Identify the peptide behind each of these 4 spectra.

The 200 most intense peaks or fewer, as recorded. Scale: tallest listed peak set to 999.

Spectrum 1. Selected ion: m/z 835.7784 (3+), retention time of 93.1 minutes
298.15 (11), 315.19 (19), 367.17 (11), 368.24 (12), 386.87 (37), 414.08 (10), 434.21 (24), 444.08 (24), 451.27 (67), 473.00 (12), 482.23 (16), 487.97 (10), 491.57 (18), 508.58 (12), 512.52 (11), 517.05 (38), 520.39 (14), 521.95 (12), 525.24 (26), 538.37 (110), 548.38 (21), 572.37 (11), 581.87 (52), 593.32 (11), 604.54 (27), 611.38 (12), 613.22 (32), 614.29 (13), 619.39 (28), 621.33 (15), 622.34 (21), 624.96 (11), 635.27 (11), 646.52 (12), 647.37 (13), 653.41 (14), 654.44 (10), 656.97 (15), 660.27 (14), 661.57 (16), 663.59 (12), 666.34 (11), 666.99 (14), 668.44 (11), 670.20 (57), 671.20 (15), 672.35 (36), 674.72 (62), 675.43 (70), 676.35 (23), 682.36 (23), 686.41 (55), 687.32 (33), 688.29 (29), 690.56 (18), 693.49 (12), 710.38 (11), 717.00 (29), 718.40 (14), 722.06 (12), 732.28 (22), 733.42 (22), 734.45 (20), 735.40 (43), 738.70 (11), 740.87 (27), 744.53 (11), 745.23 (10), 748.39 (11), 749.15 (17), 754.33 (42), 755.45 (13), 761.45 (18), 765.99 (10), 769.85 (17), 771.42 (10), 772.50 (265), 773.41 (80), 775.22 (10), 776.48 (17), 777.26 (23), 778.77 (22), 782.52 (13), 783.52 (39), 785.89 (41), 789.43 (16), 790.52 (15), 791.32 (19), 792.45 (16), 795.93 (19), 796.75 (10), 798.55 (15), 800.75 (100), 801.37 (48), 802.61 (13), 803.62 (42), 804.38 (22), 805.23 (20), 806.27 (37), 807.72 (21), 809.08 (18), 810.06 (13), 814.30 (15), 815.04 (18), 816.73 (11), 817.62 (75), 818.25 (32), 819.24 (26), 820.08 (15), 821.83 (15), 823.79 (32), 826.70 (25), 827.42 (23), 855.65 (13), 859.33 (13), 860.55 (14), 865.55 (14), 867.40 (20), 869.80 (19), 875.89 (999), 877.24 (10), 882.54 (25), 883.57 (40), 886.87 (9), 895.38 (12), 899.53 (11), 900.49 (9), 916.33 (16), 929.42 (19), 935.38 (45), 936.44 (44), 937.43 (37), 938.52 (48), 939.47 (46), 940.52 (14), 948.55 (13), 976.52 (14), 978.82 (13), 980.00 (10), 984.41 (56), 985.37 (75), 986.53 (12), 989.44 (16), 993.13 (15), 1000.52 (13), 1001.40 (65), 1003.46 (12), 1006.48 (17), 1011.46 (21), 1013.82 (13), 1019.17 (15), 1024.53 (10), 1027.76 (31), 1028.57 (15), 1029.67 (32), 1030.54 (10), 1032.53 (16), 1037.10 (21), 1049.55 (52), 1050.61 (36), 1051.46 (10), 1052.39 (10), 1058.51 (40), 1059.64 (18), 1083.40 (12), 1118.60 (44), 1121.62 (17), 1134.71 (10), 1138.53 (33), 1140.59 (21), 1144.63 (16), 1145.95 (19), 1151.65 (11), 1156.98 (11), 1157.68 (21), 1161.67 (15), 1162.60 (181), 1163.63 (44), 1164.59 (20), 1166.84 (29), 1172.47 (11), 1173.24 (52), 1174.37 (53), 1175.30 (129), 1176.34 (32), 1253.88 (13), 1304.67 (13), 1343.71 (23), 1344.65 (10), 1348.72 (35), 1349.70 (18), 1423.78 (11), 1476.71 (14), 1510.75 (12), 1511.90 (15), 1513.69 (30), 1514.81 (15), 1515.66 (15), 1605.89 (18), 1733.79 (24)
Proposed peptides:
* [+304.2071]-ETSLAENIWQEQPHSK[+304.2071] | secure
Mods: a TMTpro tag on the N-terminus and a TMTpro tag on K16
Theoretical neutral mass: 2504.3156 Da
Species: Homo sapiens
Order taken from the database: T2-S3, A5-E6, E11-Q12, S15-K16
Matched peaks: y2 at 538.37; y3 at 675.43; y4 at 772.50; y6 at 1029.67; y7 at 1157.68; y8 at 1343.71; y8^2 at 672.35; y10^2 at 785.89; b1 at 434.21; b3 at 622.34; b4 at 735.40; b7 at 1049.55; b8 at 1162.60; b8^2 at 581.87; b9 at 1348.72; b12 at 1733.79; b12^2 at 867.40; y5-H2O at 882.54; y7-NH3 at 1140.59; y3 M+1 at 676.35; y4 M+1 at 773.41; y6 M+1 at 1030.54; b7 M+1 at 1050.61; b8 M+1 at 1163.63; y8 M+1 at 1344.65; b9 M+1 at 1349.70

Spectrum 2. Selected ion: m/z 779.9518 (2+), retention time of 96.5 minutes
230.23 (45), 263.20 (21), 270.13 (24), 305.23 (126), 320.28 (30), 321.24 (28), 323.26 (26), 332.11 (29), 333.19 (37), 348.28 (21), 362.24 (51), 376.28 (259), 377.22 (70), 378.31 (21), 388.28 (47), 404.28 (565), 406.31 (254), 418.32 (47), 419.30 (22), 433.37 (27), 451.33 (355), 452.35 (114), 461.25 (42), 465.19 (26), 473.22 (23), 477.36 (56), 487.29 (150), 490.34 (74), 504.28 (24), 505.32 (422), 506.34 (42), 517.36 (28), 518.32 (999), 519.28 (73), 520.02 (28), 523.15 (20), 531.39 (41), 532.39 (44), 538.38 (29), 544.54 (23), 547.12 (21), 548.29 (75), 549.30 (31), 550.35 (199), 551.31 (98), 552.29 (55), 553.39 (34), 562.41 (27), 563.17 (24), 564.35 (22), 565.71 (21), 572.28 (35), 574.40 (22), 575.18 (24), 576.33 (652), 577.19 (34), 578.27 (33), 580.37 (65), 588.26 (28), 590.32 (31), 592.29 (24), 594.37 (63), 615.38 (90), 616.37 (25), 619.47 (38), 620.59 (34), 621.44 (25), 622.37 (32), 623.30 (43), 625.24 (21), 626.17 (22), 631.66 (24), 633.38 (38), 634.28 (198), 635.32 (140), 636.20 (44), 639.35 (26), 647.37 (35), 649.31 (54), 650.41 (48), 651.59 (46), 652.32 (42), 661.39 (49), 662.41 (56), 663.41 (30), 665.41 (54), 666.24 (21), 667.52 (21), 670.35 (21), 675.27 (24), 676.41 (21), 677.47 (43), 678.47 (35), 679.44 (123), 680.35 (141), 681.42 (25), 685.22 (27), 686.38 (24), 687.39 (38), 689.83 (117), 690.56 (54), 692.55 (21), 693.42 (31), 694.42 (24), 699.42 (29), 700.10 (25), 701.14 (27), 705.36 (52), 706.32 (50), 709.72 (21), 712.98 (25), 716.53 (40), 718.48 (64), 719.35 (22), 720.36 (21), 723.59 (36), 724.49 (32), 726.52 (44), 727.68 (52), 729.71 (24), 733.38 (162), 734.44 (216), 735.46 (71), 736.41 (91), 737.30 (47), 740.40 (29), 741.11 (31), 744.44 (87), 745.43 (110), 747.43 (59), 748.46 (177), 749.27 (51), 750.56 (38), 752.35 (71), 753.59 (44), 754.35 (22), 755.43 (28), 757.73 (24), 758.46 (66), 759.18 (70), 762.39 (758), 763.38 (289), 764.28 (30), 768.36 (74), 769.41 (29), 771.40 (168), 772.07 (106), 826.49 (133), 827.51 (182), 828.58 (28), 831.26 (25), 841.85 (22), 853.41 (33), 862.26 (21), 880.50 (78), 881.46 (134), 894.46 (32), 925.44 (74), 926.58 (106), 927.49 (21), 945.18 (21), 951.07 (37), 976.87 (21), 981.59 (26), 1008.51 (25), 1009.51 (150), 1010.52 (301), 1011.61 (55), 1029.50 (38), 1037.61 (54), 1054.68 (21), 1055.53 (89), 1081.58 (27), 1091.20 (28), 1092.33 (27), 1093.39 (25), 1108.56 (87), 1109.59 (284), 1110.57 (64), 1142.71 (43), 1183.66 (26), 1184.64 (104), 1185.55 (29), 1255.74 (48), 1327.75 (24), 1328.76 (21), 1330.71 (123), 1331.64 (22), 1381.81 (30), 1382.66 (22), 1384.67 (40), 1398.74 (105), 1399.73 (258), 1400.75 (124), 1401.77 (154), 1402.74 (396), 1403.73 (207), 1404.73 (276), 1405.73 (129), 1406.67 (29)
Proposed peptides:
* [+304.2071]-AEEVFEVK[+304.2071] | secure
Mods: a TMTpro tag on the N-terminus and a TMTpro tag on K8
Theoretical neutral mass: 1557.8900 Da
Species: Homo sapiens
Order taken from the database: none
Matched peaks: y1 at 451.33; y2 at 550.35; y3 at 679.44; y4 at 826.49; y6 at 1054.68; y7 at 1183.66; b1 at 376.28; b2 at 505.32; b3 at 634.28; b4 at 733.38; b5 at 880.50; b6 at 1009.51; b7 at 1108.56; y2-H2O at 532.39; y3-H2O at 661.39; y3-NH3 at 662.41; y6-NH3 at 1037.61; b2-H2O at 487.29; a1 at 348.28; b1 M+1 at 377.22; y1 M+1 at 452.35; b2 M+1 at 506.34; y2 M+1 at 551.31; y3-NH3 M+1 at 663.41

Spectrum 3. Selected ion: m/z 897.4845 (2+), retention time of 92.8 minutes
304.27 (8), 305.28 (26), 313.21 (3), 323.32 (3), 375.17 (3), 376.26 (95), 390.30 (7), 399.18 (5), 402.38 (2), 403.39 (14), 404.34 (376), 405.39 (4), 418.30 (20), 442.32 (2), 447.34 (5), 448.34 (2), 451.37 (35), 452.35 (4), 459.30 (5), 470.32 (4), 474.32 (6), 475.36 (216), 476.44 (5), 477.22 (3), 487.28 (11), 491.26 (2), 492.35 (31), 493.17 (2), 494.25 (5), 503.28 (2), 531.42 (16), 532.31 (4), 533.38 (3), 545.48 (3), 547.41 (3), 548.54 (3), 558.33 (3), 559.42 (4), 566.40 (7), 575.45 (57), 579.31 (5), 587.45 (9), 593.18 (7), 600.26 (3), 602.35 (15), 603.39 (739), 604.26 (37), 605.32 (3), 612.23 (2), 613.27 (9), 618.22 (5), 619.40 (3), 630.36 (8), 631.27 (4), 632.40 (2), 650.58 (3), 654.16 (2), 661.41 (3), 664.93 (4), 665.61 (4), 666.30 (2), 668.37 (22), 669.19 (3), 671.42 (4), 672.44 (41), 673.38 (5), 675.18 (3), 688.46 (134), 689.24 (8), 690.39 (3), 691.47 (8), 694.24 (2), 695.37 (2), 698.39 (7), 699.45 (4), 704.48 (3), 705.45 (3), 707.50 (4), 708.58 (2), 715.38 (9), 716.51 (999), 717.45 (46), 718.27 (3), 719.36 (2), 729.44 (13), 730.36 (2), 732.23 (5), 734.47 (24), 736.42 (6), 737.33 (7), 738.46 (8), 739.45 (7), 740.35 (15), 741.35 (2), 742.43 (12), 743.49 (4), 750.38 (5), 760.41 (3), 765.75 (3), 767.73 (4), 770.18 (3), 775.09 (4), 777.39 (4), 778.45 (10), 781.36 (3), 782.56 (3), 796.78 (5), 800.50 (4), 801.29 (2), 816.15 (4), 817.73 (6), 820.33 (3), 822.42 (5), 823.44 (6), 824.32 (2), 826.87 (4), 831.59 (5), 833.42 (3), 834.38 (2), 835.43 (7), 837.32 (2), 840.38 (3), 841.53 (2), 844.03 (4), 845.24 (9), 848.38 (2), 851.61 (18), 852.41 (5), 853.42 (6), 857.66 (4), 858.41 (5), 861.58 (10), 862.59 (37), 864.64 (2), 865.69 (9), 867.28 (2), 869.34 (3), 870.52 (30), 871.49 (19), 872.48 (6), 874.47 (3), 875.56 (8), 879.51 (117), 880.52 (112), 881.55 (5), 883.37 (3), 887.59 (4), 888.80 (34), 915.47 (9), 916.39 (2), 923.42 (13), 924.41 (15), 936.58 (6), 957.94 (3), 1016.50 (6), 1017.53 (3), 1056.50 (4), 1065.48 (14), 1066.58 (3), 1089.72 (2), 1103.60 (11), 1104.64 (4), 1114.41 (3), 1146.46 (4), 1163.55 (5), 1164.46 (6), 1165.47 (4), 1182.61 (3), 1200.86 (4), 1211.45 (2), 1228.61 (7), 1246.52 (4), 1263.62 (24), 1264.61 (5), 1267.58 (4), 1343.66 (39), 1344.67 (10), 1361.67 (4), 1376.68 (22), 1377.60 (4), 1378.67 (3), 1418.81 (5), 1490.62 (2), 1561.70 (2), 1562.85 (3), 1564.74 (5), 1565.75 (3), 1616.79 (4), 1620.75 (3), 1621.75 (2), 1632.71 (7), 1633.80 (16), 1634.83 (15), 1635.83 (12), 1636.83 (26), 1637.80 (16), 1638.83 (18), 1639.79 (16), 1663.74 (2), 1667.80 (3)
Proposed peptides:
* [+304.2071]-LLC[+57.0215]STGEYDK[+304.2071] | probable
Mods: a TMTpro tag on the N-terminus, carbamidomethylation on C3 and a TMTpro tag on K10
Theoretical neutral mass: 1792.9526 Da
Species: Homo sapiens
Order taken from the database: C3-T5, G6-D9
Matched peaks: y1 at 451.37; y8 at 1263.62; y9 at 1376.68; b5 at 879.51; b9 at 1343.66; y1 M+1 at 452.35; y8 M+1 at 1264.61; b9 M+1 at 1344.67; y9 M+1 at 1377.60

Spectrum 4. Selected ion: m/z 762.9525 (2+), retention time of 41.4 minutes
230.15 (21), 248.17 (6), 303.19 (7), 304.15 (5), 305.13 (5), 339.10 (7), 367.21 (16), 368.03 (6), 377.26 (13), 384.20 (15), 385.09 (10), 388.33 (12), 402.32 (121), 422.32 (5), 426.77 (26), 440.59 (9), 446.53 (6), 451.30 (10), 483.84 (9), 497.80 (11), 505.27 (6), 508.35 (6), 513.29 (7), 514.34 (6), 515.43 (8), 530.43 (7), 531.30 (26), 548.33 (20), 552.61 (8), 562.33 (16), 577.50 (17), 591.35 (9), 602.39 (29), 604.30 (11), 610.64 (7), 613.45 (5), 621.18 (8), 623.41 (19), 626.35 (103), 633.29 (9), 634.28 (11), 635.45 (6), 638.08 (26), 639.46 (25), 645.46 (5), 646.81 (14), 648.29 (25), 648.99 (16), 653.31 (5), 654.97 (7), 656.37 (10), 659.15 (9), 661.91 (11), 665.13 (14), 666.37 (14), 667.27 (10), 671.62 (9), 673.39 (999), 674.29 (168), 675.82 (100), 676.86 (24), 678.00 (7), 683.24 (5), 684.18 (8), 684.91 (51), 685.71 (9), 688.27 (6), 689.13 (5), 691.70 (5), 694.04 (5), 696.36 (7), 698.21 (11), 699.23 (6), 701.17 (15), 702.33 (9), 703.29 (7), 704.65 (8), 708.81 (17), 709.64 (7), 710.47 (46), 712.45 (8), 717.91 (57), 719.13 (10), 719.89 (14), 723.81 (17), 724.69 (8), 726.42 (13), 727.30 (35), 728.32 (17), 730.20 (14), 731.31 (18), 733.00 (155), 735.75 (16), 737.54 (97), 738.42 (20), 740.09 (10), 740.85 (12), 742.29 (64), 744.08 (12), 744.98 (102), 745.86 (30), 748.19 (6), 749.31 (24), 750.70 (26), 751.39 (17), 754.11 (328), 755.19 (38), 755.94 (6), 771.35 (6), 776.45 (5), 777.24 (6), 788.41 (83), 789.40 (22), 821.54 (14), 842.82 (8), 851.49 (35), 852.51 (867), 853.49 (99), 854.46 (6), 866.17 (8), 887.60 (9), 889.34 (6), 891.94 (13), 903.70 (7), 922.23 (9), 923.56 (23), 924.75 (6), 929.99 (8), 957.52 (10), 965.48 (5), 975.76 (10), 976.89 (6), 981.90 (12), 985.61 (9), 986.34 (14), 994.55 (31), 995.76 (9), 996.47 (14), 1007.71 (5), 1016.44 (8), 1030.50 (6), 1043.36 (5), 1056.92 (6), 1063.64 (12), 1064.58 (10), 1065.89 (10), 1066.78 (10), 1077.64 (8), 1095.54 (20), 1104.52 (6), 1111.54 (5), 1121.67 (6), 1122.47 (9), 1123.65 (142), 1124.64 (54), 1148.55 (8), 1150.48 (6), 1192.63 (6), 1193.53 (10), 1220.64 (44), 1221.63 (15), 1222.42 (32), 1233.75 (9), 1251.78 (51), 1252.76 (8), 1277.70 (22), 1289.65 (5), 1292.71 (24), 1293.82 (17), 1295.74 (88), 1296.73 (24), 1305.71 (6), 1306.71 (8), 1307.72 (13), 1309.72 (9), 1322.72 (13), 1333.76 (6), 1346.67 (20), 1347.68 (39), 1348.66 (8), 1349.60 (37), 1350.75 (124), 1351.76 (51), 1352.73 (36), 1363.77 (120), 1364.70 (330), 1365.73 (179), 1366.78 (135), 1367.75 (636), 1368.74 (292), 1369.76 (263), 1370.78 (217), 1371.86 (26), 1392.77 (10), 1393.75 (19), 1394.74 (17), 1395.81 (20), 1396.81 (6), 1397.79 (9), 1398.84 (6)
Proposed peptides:
* [+304.2071]-K[+304.2071]DAAEQVR | secure
Mods: a TMTpro tag on the N-terminus and a TMTpro tag on K1
Theoretical neutral mass: 1523.8917 Da
Species: Homo sapiens
Order taken from the database: none
Matched peaks: y3 at 402.32; y4 at 531.30; y5 at 602.39; y6 at 673.39; y7 at 788.41; b1 at 737.54; b2 at 852.51; b3 at 923.56; b4 at 994.55; b5 at 1123.65; b6 at 1251.78; b6^2 at 626.35; b7 at 1350.75; b7^2 at 675.82; prec-H2O^2 at 754.11; y6 M+1 at 674.29; b1 M+1 at 738.42; y7 M+1 at 789.40; b2 M+1 at 853.49; b3 M+1 at 924.75; b5 M+1 at 1124.64; b6 M+1 at 1252.76; b7 M+1 at 1351.76

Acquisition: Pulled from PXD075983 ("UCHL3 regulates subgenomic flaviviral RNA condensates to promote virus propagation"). Origin (species): Homo sapiens. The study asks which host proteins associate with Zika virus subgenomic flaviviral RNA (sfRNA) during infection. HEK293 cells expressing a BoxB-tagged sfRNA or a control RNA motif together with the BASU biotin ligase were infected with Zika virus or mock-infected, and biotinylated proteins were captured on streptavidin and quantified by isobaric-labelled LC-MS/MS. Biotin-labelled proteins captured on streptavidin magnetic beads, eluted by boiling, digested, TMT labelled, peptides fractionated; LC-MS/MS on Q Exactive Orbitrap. Sample conditions: strain: HEK293; material: streptavidin pulldown of cell lysate; extract: biotinylated proteins (BASU proximity labelling, streptavidin enrichment); mixed conditions: ZIKV sfRNA-BoxB or control RNA motif, Zika virus or mock infection. For digestion, trypsin was used. The peptide ions were fragmented by CID; the mass spectrometer was Q Exactive HF. Fragment m/z values are accurate only to about 0.5.